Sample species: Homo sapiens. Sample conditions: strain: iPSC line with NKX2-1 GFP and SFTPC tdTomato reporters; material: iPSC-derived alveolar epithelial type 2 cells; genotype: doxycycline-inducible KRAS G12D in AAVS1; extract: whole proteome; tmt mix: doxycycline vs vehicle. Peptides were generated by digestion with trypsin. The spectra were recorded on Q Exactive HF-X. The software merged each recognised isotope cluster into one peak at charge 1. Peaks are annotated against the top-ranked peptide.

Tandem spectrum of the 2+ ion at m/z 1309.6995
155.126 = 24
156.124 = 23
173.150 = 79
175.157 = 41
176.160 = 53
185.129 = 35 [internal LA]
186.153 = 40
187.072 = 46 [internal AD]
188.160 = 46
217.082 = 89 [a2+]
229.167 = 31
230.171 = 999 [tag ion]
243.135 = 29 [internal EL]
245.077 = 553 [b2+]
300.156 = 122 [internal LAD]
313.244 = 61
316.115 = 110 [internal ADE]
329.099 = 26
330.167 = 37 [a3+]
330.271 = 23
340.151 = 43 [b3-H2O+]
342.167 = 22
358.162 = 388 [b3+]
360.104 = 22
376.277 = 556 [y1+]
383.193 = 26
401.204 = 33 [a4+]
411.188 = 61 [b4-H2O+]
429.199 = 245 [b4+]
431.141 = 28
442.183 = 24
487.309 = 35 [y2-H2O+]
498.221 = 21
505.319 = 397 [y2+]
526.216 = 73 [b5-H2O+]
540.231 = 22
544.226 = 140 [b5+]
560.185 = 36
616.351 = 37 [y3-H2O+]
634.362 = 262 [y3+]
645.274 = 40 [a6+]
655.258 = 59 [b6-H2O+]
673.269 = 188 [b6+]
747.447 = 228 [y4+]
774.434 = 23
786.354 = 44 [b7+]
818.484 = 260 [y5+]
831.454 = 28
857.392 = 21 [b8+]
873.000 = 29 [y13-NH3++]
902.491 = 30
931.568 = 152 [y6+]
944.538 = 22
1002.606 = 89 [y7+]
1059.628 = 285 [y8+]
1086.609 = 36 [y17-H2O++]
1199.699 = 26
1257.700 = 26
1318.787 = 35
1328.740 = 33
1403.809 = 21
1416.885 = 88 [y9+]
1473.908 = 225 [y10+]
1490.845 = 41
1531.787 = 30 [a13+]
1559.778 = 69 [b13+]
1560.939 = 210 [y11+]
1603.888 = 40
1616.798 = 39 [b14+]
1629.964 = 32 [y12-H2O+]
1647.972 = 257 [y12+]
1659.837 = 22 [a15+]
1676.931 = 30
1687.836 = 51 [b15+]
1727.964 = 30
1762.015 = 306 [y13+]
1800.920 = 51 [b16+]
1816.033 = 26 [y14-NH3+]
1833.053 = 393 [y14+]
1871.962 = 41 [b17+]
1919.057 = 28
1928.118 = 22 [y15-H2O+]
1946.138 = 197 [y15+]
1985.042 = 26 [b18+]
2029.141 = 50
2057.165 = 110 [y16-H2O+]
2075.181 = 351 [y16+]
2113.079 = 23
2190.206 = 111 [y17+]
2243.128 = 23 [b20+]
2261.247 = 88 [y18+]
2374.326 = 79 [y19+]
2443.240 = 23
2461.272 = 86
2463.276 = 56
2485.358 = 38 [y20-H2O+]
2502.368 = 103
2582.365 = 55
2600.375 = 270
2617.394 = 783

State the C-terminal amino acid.
It is lysine (K).

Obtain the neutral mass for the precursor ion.
The m/z less the proton mass (1.00728), all multiplied by 2, is 2617.384 Da.

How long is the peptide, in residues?
21 residues long.

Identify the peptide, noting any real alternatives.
{"DELADEIANSSGK(tmt)GALALEEK(tmt)": "very high, 99%"}